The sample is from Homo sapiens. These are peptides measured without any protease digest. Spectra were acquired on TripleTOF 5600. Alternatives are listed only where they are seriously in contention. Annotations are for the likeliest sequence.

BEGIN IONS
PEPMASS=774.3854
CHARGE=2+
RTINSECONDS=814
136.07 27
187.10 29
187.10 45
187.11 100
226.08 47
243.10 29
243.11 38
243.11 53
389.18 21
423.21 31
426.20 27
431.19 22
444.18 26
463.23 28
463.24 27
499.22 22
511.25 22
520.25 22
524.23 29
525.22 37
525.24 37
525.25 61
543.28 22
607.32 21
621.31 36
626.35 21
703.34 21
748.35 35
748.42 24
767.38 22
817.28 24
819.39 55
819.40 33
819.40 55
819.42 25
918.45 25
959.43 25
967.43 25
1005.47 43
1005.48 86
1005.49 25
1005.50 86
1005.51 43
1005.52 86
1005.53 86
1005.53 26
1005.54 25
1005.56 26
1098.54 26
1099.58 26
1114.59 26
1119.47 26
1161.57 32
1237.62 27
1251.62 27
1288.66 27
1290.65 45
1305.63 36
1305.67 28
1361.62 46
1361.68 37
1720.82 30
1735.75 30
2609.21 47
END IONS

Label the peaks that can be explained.
- y2, 187.11
- y6, 543.28
- y10, 1005.50
- y13, 1305.63
- b2, 243.11
- b4, 444.18
- b9, 1005.48
- b11, 1161.57
- b12, 1290.65
- b13, 1361.62
- y13-17, 1288.66
- b2-17, 226.08
- b5-18, 525.24
- internal PDIH, 463.23
- internal PDIHG, 520.25

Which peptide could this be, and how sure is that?
NQNSVPDIHGVEAPA, probability 99%

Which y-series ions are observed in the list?
y2, y6, y10 and y13.